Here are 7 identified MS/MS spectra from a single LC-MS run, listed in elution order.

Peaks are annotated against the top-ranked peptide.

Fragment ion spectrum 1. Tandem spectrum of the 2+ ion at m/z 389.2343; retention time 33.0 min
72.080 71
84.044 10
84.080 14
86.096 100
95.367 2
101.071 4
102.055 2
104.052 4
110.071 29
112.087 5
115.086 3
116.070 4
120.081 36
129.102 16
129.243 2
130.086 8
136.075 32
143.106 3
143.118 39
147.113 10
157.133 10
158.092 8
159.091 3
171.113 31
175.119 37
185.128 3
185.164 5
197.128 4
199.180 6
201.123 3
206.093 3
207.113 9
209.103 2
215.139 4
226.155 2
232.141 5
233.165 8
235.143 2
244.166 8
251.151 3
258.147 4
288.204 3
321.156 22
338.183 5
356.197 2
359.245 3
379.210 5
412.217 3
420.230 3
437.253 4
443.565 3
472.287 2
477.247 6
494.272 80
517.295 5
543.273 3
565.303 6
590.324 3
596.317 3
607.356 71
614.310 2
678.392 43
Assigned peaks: 72.080 = imm V; 86.096 = imm L/I; 112.087 = imm R-NH3; 136.075 = imm Y; 143.118 = a2; 157.133 = int(AI-CO); 158.092 = y1-NH3; 171.113 = b2; 175.119 = y1; 185.128 = int(AI); 321.156 = y2-NH3; 338.183 = y2; 437.253 = y3; 477.247 = y4-NH3; 494.272 = y4; 590.324 = y5-NH3; 607.356 = y5; 678.392 = y6
Proposed peptide: VAIGVYR
Certainty: 99%
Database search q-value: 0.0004

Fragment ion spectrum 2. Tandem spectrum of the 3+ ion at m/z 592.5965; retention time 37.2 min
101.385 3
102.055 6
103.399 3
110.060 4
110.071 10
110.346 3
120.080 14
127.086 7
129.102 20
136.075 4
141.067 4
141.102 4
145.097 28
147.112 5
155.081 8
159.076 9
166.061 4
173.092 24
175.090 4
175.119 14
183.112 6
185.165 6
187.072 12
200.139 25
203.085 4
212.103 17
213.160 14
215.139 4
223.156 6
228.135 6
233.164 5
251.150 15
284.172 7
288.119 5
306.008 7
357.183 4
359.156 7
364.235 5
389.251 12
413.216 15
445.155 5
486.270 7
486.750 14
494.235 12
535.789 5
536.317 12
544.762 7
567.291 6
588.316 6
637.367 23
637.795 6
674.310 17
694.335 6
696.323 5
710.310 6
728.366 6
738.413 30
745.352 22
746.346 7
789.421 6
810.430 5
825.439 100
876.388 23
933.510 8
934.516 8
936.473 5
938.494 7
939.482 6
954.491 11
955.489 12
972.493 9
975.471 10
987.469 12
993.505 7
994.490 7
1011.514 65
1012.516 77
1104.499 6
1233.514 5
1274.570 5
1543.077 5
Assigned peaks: 102.055 = imm E; 110.071 = imm H; 129.102 = y1-H2O; 147.112 = y1; 200.139 = a2; 228.135 = b2; 284.172 = y2; 357.183 = b3; 413.216 = y3; 674.310 = y6; 710.310 = y13++; 745.352 = y7; 876.388 = y8; 975.471 = y9; 1104.499 = y10
Proposed peptide: NLEADEEVMASSSEHK
Certainty: 99%
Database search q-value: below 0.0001
Looks chimeric with: ATGESTTFTIR, charge 2, m/z 592.30; its peaks: 173.092 = b2; 175.119 = y1; 359.156 = b4; 389.251 = y3; 536.317 = y4; 637.367 = y5; 738.413 = y6; 954.491 = y8; 1011.514 = y9

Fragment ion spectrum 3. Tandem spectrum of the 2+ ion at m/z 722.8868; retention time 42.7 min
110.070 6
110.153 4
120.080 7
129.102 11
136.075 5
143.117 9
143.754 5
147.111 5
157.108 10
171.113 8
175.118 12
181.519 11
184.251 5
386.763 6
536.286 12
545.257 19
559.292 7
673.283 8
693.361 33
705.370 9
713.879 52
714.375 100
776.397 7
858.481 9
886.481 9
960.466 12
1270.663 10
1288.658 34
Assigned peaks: 120.080 = imm F; 157.108 = y1-H2O; 175.118 = y1; 536.286 = b10++; 559.292 = y6; 713.879 = p-H2O++; 714.375 = p-NH3++; 858.481 = y9; 886.481 = b8; 1270.663 = b13; 1288.658 = y13
Proposed peptide: RPFGESVLQGAAGR
Certainty: 90%
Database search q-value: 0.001

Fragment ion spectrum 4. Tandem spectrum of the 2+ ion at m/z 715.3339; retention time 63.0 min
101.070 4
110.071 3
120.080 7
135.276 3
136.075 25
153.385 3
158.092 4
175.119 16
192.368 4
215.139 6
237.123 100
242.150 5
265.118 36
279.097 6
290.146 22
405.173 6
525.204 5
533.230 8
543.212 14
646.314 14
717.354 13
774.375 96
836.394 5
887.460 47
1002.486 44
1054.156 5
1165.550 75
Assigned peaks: 101.070 = imm Q; 136.075 = imm Y; 158.092 = y1-NH3; 175.119 = y1; 237.123 = a2; 242.150 = int(LQ); 265.118 = b2; 279.097 = int(YD); 290.146 = y2; 405.173 = y3; 533.230 = y4; 543.212 = b4; 646.314 = y5; 717.354 = y6; 774.375 = y7; 887.460 = y8; 1002.486 = y9; 1165.550 = y10
Proposed peptide: TYYDIGALQDDR
Certainty: 99%
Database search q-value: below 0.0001

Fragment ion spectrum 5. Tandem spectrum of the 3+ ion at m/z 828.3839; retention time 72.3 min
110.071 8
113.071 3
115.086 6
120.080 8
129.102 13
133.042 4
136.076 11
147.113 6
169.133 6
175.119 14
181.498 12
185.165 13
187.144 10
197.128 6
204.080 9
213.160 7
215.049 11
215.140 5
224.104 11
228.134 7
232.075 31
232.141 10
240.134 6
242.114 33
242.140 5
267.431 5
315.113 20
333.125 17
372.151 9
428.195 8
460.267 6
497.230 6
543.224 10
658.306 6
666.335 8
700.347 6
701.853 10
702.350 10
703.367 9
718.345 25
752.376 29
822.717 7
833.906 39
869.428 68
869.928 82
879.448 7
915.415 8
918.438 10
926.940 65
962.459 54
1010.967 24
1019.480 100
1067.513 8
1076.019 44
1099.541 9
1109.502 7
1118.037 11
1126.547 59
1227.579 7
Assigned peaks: 133.042 = imm C(cam); 136.076 = imm Y; 175.119 = y1; 185.165 = int(LV-CO); 187.144 = int(TL-CO); 197.128 = int(TL-H2O); 204.080 = a2; 213.160 = int(LV); 215.140 = int(TL); 228.134 = int(LN); 232.075 = b2; 315.113 = b3-H2O; 333.125 = b3; 372.151 = int(NADA); 428.195 = b4-H2O; 460.267 = y3; 543.224 = b5-NH3; 666.335 = y11++; 700.347 = y5-H2O; 701.853 = y12++; 702.350 = y12++ isotope; 718.345 = y5; 752.376 = y13++; 822.717 = p-NH3+++; 833.906 = y14++; 869.428 = y15++; 869.928 = y15++ isotope; 915.415 = y7-NH3; 918.438 = y16-NH3++; 926.940 = y16++; 962.459 = y17++; 1010.967 = y18-NH3++; 1019.480 = y18++; 1067.513 = y19-NH3++; 1076.019 = y19++; 1099.541 = y9-NH3; 1118.037 = y20-NH3++; 1126.547 = y20++
Proposed peptide: AC(+57.02)TLNADAYTASQALVDEEERR
Certainty: 99%
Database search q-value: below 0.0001

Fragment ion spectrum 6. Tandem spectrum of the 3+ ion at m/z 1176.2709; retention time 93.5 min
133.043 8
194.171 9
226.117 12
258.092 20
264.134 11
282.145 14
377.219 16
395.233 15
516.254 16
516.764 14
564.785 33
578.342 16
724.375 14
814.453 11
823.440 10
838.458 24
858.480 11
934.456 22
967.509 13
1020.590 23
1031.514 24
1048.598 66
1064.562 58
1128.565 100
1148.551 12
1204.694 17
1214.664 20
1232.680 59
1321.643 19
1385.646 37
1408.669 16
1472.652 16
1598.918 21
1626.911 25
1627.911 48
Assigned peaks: 133.043 = imm C(cam); 258.092 = int(PC(+57.02)); 264.134 = int(PSP-H2O); 282.145 = int(PSP); 395.233 = int(PLPS); 516.254 = y9++; 564.785 = y10++; 578.342 = b5; 838.458 = b7; 934.456 = y8; 967.509 = y9-CH4SO; 1031.514 = y9; 1048.598 = b9; 1064.562 = y10-CH4SO; 1128.565 = y10; 1214.664 = b11-H2O; 1232.680 = b11; 1321.643 = y12-CH4SO; 1385.646 = y12; 1598.918 = a15; 1626.911 = b15; 1627.911 = b15 isotope
Proposed peptide: RPQPVPYPLPSPPSLPTMVSPC(+57.02)PPPEAM(+15.99)IETK
Certainty: 90%
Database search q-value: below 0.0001

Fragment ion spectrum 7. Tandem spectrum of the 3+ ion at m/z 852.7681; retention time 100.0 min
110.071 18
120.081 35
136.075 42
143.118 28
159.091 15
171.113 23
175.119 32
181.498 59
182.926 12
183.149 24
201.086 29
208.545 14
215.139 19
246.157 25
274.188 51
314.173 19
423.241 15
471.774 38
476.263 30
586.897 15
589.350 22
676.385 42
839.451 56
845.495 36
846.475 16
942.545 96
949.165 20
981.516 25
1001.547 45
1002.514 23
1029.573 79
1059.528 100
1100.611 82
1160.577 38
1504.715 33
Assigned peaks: 120.081 = imm F; 143.118 = int(VA-CO); 171.113 = int(VA); 175.119 = y1; 201.086 = b2; 274.188 = y2; 314.173 = b3; 423.241 = y7++; 471.774 = y8++; 845.495 = y7; 942.545 = y8; 1029.573 = y9; 1100.611 = y10
Proposed peptide: EALAEAELETEGNVASPPFVLDVR
Certainty: 90%
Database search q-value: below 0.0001

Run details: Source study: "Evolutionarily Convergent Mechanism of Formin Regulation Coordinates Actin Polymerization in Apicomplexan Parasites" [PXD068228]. The biological material was derived from Toxoplasma gondii ME49. Conditions of this sample: strain: ME49; extract: in-gel tryptic digest. Digested with trypsin. Spectra were acquired on Orbitrap Eclipse.